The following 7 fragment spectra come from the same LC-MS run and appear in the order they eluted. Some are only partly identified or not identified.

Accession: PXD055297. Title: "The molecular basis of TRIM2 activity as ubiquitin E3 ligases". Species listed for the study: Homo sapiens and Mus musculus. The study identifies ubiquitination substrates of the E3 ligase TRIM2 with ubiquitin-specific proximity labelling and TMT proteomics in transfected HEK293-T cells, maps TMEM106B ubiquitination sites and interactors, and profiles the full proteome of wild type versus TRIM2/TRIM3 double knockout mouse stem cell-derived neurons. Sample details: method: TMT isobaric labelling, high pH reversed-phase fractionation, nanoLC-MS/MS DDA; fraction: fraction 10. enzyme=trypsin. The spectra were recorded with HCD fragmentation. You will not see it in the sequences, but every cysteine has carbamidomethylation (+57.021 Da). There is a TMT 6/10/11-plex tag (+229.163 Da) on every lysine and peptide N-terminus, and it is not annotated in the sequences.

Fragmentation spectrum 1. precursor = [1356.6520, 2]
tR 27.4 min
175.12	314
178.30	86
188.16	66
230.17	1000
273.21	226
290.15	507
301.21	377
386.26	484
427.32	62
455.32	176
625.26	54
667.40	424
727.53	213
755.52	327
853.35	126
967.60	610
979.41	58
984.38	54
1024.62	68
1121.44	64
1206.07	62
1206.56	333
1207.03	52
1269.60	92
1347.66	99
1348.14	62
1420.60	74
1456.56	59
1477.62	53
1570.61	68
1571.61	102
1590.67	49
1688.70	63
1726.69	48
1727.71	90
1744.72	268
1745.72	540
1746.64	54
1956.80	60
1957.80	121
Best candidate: APKPDGPGGGPGGSHMGGNYGDDR picked at isotope +1 (confidence 0.90)
Bonds covered: 10 of 23
Ions assigned: 175.12 (y1), 290.15 (y2), 625.26 (y5), 853.35 (y8), 984.38 (y9), 1121.44 (y10), 1744.72 (y19), 1956.80 (y21), 1206.07 (y23^2+), 301.21 (b1), 755.52 (b3), 967.60 (b5), 1024.62 (b6), 1726.69 (y19-H2O), 1727.71 (y19-NH3), 273.21 (a1), 727.53 (a3), 1347.66 (prec-NH3^2+), 427.32 (internal PK-CO), 455.32 (internal PK), 667.40 (internal PKPD), 230.17 (cleaved tag), 1745.72 (y19 13C), 1957.80 (y21 13C)

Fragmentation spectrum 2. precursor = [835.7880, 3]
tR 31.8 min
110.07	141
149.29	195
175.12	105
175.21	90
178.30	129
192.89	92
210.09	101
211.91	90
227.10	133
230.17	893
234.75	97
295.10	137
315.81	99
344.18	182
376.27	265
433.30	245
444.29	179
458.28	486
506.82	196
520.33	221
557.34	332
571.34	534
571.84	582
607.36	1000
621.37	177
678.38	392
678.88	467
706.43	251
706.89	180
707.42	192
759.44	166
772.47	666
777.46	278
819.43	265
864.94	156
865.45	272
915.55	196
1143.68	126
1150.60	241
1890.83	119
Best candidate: AKQEPEVN(+0.98)GGSGDAVSSGK (confidence 0.90)
Precursor mass error: +3.8 ppm
Bonds covered: 11 of 18
Ions assigned: 376.27 (y1), 433.30 (y2), 520.33 (y3), 607.36 (y4), 706.43 (y5), 777.46 (y6), 1150.60 (y11), 458.28 (b4^2+), 506.82 (b5^2+), 571.34 (b6^2+), 678.38 (b8^2+), 706.89 (b9^2+), 864.94 (b13^2+), 227.10 (internal EP), 230.17 (cleaved tag), 571.84 (b6^2+ 13C), 678.88 (b8^2+ 13C)

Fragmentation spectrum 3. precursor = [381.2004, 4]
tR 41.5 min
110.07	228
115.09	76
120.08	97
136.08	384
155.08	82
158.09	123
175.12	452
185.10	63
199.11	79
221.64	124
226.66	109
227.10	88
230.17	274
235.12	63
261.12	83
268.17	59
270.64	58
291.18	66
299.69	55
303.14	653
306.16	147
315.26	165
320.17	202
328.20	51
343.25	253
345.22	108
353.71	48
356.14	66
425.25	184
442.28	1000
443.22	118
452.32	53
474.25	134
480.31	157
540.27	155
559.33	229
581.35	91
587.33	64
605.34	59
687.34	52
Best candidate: LHPEEFPHMR (confidence 0.99)
Precursor mass error: -2.4 ppm
Bonds covered: 8 of 9
Ions assigned: 175.12 (y1), 306.16 (y2), 443.22 (y3), 540.27 (y4), 270.64 (y4^2+), 687.34 (y5), 343.25 (b1), 480.31 (b2), 353.71 (b4^2+), 158.09 (y1-NH3), 315.26 (a1), 452.32 (a2), 356.14 (internal PEE), 110.07 (imm. H), 120.08 (imm. F), 230.17 (cleaved tag)

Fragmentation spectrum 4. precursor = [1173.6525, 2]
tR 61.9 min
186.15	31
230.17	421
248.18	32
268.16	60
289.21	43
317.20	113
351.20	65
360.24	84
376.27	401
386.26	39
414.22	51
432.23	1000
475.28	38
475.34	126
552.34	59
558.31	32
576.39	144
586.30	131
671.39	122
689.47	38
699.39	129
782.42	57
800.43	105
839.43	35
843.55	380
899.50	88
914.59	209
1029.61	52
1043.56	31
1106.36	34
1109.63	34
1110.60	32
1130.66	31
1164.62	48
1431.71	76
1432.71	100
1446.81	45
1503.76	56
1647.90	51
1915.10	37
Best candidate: SDPGITVSTQTDAPGLTVK picked at isotope +1 (confidence 0.99)
Bonds covered: 14 of 18
Ions assigned: 376.27 (y1), 475.34 (y2), 576.39 (y3), 689.47 (y4), 843.55 (y6), 914.59 (y7), 1029.61 (y8), 1130.66 (y9), 317.20 (b1), 432.23 (b2), 586.30 (b4), 699.39 (b5), 800.43 (b6), 899.50 (b7), 1431.71 (b12), 414.22 (b2-H2O), 782.42 (b6-H2O), 289.21 (a1), 558.31 (a4), 671.39 (a5), 1164.62 (prec-NH3^2+), 268.16 (internal PGI), 230.17 (cleaved tag), 1432.71 (b12 13C)

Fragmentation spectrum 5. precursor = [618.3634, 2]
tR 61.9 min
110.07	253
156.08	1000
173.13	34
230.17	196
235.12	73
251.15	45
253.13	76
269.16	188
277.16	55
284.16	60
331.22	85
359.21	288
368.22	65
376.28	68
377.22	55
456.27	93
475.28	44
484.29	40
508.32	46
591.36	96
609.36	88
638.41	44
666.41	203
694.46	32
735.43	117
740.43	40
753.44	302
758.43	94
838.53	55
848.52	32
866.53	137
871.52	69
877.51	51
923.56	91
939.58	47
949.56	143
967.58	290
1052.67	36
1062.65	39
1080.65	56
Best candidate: EPPLSLTIH (confidence 0.99)
Precursor mass error: -0.1 ppm
Bonds covered: 7 of 8
Ions assigned: 156.08 (y1), 269.16 (y2), 877.51 (y8), 359.21 (b1), 456.27 (b2), 666.41 (b4), 753.44 (b5), 866.53 (b6), 967.58 (b7), 1080.65 (b8), 251.15 (y2-H2O), 735.43 (b5-H2O), 848.52 (b6-H2O), 949.56 (b7-H2O), 1062.65 (b8-H2O), 331.22 (a1), 638.41 (a4), 838.53 (a6), 939.58 (a7), 609.36 (prec-H2O^2+), 508.32 (internal PPLSL), 110.07 (imm. H), 230.17 (cleaved tag)

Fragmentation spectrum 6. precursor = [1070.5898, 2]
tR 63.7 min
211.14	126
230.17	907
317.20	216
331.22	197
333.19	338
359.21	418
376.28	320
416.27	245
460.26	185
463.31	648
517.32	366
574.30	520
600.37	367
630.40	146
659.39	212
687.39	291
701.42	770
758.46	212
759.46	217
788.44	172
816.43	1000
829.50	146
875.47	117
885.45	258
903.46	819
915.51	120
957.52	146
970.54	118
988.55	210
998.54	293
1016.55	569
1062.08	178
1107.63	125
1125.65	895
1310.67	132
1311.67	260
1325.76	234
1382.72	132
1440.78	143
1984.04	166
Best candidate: SVTIQAPAGEPLLANDSAR picked at isotope +1 (confidence 0.75)
Ions assigned: 333.19 (y3), 1310.67 (y13), 317.20 (b1), 416.27 (b2), 517.32 (b3), 630.40 (b4), 758.46 (b5), 829.50 (b6), 230.17 (cleaved tag), 759.46 (b5 13C), 1311.67 (y13 13C)

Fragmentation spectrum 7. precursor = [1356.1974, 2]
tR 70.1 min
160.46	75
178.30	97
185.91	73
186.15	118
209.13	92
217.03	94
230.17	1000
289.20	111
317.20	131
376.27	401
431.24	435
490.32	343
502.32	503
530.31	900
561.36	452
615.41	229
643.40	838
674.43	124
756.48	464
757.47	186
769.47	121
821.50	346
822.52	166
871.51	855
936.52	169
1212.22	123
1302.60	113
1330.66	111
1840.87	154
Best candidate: SGGVILN(+0.98)GEGTDTNTQDFLANK picked at isotope +1 (confidence 0.90)
Bonds covered: 13 of 21
Ions assigned: 376.27 (y1), 490.32 (y2), 561.36 (y3), 674.43 (y4), 821.50 (y5), 936.52 (y6), 317.20 (b1), 431.24 (b3), 530.31 (b4), 643.40 (b5), 756.48 (b6), 871.51 (b7), 1330.66 (b12), 289.20 (a1), 502.32 (a4), 230.17 (cleaved tag)